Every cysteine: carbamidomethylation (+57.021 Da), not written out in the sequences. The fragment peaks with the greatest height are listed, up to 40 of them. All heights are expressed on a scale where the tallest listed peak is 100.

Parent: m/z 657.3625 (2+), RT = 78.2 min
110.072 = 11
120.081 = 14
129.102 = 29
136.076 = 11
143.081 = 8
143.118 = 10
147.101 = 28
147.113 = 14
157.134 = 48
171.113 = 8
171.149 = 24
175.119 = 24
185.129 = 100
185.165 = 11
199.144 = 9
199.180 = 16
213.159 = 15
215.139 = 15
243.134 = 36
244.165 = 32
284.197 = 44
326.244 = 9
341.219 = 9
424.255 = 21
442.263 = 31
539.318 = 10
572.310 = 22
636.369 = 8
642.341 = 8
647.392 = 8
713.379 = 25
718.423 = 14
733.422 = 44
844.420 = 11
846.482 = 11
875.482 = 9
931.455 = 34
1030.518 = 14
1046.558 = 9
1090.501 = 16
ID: ALVVSMAAEPTPK
Probability: 99%
PTMs: none; Formula: C58H100N14O18S; Theoretical neutral mass: 1312.7061 Da; Error: +3.3 ppm; Explained intensity: 58%; Protein's organism: Chlamydomonas reinhardtii; Precursor neutral mass: 1312.710 Da; Order taken from the database: A1-L2, A8-E9, P10-T11
Fragment annotation: 129.10 -> y1-H2O, 143.08 -> int(AA), 147.11 -> y1, 157.13 -> a2, 171.15 -> int(VV-CO), 185.13 -> b2, 185.17 -> int(LV-CO), 199.14 -> int(VV), 213.16 -> int(LV), 244.17 -> y2, 284.20 -> b3, 424.26 -> y4-H2O, 442.26 -> y4, 642.34 -> y6, 713.38 -> y7, 844.42 -> y8, 931.46 -> y9, 1030.52 -> y10

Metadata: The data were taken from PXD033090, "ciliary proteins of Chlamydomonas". The biological source of the sample is Chlamydomonas reinhardtii. Cilia isolated by pH shock deciliation and sucrose gradient; RIPA lysis, acetone precipitation, reduction/alkylation, trypsin digestion in SDC; nano-LC C18 (EASY-nLC1200) on Q Exactive HF-X, DDA top 20 HCD; label-free quantification. Recorded for this sample: strain: 21gr (CC-1690, mt+); genotype: wild type; material: cilia. Protein digestion was performed with trypsin. MS/MS fragmentation: HCD.